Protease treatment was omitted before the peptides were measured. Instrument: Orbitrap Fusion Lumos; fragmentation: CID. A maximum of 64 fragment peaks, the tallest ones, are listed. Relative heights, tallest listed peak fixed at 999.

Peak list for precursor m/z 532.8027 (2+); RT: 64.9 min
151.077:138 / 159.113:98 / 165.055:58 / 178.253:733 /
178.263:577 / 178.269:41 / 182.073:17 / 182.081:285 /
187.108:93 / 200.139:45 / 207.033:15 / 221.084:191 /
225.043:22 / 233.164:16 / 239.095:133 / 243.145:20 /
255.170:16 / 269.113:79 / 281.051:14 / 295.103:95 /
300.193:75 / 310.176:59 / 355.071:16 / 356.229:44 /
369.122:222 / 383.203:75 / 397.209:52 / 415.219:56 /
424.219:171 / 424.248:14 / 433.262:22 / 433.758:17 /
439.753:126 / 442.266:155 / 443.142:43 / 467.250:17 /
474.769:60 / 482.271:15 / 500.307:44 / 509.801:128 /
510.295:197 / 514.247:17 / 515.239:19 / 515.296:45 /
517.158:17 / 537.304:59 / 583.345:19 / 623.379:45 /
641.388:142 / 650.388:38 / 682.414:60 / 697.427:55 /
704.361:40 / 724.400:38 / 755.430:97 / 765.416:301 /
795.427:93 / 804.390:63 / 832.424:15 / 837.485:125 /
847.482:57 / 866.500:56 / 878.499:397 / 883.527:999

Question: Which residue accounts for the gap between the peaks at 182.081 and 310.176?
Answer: A residue mass of 128.095, that of lysine (K), matches the observed gap of 128.095.

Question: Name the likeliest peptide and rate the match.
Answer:
1. SVIDIINKY | confident, 99%

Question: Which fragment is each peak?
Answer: 159.113: a2, 182.081: y1, 187.108: b2, 243.145: int NK, 300.193: b3, 310.176: y2, 356.229: int INK, 397.209: b4-H2O, 415.219: b4, 424.219: y3, 433.262: b8-H2O++, 433.758: b8-NH3++, 439.753: y7++, 442.266: b8++, 510.295: b5-H2O, 537.304: y4, 623.379: b6-H2O, 641.388: b6, 650.388: y5, 755.430: b7, 765.416: y6, 866.500: b8-NH3, 878.499: y7, 883.527: b8

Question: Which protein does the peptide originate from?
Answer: Inactive phospholipase C-like protein 2 (PLCL2, Q9UPR0), residues 498 to 506.

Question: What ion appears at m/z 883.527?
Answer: m/z 883.527 corresponds to b8, i.e. the first 8 residues (SVIDIINK), charge 1+.

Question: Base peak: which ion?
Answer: The ion b8 accounts for m/z 883.527: the first 8 residues (SVIDIINK), charge 1+.

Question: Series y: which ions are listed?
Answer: y1, y2, y3, y4, y5, y6 and y7.